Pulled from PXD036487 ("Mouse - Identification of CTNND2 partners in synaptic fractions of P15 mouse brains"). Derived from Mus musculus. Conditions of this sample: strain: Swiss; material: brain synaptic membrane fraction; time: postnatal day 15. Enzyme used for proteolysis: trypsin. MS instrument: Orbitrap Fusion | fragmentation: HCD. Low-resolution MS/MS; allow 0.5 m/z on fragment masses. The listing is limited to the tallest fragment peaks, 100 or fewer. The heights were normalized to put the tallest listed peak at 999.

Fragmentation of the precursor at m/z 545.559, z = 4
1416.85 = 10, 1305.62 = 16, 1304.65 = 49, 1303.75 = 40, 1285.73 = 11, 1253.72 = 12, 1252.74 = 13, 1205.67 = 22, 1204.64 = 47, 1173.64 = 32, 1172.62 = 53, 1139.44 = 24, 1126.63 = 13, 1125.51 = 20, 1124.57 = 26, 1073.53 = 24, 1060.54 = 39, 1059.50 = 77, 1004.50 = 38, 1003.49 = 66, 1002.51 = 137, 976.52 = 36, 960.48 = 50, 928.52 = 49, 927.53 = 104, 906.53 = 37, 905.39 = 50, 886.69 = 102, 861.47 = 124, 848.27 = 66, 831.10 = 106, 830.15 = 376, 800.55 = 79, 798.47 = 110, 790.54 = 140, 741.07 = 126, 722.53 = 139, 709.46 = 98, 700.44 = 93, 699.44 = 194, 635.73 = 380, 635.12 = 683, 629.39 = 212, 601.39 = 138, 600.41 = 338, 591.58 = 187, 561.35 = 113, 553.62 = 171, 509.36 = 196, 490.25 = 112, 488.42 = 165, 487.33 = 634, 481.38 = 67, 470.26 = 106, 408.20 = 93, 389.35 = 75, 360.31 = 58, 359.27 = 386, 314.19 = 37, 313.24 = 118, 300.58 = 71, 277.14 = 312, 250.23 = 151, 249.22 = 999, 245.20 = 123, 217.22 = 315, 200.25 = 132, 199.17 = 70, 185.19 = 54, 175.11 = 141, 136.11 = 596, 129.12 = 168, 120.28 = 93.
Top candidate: YIMISKDTTAKEVVIQAIR (prob. 99%)
Share of listed intensity explained: 63% | Bond coverage: 12 of 18 | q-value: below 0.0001 | Source protein: Rap guanine nucleotide exchange factor 2 (Rapgef2, Q8CHG7) | Position in protein: 621-639 | Observed mass: 2178.207 Da | Residues the ladder does not order: Y1-I2, S5-K6, D7-A10, A17-I18
Explained peaks:
175.11,y1
359.27,y3
487.33,y4
600.41,y5
699.44,y6
798.47,y7
927.53,y8
722.53,y13^2+
830.15,y15^2+
886.69,y16^2+
591.58,y16^3+
635.12,y17^3+
277.14,b2
408.20,b3
1124.57,b10
1252.74,b11
741.07,b13^2+
790.54,b14^2+
470.26,y4-17
249.22,a2
553.62,y15^3+ or b10-18^2+
136.11,Imm-Y
360.31,y3 iso1
488.42,y4 iso1
601.39,y5 iso1
700.44,y6 iso1
928.52,y8 iso1
1125.51,b10 iso1
1253.72,b11 iso1